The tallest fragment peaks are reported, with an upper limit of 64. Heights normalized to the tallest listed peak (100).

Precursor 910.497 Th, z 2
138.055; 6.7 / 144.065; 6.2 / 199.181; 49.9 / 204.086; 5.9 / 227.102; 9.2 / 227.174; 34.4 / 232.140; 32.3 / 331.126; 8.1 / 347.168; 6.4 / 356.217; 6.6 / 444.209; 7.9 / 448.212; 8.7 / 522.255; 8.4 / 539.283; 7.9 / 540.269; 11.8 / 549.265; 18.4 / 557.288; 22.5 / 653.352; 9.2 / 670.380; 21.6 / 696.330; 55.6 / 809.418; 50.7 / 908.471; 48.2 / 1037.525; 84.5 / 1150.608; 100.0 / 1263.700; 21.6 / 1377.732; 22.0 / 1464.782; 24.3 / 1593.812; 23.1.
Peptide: LIESNLLEVIFTTDGR (high, 99%)
Modifications: none
Theoretical neutral mass: 1818.9727 Da
Explained intensity: 95%
Bonds covered: 13 of 15
Neutral mass: 1818.979 Da
What each peak is: 199.181 (a2) | 227.174 (b2) | 232.140 (y2) | 331.126 (internal ESN) | 347.168 (y3) | 356.217 (b3) | 444.209 (internal IESN) | 448.212 (y4) | 539.283 (b5-H2O) | 540.269 (b5-NH3) | 549.265 (y5) | 557.288 (b5) | 653.352 (b6-NH3) | 670.380 (b6) | 696.330 (y6) | 809.418 (y7) | 908.471 (y8) | 1037.525 (y9) | 1150.608 (y10) | 1263.700 (y11) | 1377.732 (y12) | 1464.782 (y13) | 1593.812 (y14)

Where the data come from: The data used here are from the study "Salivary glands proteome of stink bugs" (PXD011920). Proteins were cut into peptides with trypsin. MS instrument: Q Exactive Plus.